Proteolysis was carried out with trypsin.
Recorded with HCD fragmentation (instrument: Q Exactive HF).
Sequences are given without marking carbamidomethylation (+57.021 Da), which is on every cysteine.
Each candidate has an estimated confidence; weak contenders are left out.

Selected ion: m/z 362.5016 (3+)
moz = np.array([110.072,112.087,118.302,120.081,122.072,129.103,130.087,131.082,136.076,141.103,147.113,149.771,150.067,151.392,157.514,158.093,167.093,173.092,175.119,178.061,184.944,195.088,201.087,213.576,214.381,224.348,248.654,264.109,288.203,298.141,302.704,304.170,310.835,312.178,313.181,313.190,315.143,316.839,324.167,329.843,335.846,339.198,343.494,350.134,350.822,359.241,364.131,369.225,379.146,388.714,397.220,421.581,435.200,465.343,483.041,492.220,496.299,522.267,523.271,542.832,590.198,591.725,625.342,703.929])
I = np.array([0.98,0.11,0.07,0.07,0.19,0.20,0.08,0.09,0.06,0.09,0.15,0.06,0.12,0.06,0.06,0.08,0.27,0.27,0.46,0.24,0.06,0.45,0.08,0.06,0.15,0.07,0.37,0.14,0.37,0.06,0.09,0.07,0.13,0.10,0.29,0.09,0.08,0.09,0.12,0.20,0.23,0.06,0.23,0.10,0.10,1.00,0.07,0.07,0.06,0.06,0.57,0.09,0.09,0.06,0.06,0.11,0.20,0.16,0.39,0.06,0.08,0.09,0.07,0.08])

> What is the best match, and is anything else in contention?
#1 GHS(ph)VEHALR: firm, 99%

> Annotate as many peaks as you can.
175.12 y1; 288.20 y2; 359.24 y3; 496.30 y4; 248.65 y4^2+; 625.34 y5; 343.49 y8^3+; 195.09 b2; 590.20 b5; 364.13 b6^2+; 158.09 y1-NH3; 304.17 y5-H2O^2+; 397.22 y7-H3PO4^2+; 264.11 b3-H3PO4; 492.22 b5-H3PO4; 315.14 b6-H3PO4^2+; 167.09 a2; 329.84 parent-H3PO4^3+; 110.07 H immonium; 112.09 R-NH3 immonium